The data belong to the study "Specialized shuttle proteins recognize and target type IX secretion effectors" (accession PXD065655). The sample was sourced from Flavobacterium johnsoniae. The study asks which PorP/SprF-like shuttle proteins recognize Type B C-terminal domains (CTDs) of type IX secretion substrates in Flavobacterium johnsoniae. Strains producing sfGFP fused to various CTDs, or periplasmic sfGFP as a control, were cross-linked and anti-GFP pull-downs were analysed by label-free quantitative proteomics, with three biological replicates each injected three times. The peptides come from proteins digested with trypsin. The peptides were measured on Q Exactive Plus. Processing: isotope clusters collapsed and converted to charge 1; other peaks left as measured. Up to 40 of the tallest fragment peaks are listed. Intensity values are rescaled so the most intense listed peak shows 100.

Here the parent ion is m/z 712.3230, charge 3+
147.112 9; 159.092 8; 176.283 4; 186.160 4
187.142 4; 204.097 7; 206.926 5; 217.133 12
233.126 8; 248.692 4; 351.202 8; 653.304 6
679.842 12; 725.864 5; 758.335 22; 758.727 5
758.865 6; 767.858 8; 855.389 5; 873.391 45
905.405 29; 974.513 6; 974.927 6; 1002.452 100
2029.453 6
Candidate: SLEHWYGPYPFYEDGFK
ID confidence: fairly high
Modifications: none; Formula: C105H131N21O28; Intensity explained: 69%; Bonds covered: 7 of 16; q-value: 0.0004; Protein match: Peptidase family M1 (SAMN05444388_102474, A0A1M5JCU1); Protein positions: 263-279; Species: Flavobacterium johnsoniae; Measured neutral mass: 2133.947 Da
What each peak is: 147.11 y1 +K, 351.20 y3 +GF, 758.34 y6 +YED, 905.41 y7 +F, 1002.45 y8 +P, 653.30 b5, 873.39 b7 +YG, 855.39 b7-H2O, 159.09 imm W